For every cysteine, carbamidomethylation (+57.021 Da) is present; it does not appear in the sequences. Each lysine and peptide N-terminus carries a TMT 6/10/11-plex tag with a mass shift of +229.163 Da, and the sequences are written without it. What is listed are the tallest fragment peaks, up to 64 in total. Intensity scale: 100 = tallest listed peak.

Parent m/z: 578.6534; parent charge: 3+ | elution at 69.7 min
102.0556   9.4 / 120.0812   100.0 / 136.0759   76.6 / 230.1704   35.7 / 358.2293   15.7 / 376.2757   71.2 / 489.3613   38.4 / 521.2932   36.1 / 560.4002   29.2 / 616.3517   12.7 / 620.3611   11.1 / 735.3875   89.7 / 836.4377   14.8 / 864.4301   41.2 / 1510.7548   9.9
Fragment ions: {"376.2757": "y1 +K", "489.3613": "y2 +I", "560.4002": "y3 +A", "358.2293": "b1 +Q", "521.2932": "b2 +Y", "620.3611": "b3 +V", "735.3875": "b4 +D", "864.4301": "b5 +E", "836.4377": "a5", "102.0556": "E immonium", "120.0812": "F immonium", "136.0759": "Y immonium", "230.1704": "whole tag"}
Proposed sequence: QYVDEYFAIK, probability 99%
Elemental formula: C77[13C]8H126N14[15N]2O22; Calculated monoisotopic mass: 1732.9442 Da; Error: -3.3 ppm; Share of listed intensity explained: 96%; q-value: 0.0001; Organism: Danio rerio; Stretches of unproven order: Y6-F7

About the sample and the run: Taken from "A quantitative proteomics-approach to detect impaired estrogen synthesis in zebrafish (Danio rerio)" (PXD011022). The sample comes from Danio rerio. Sample conditions: material: liver; time: 21 days exposure. The digestion used trypsin. MS instrument: Q Exactive.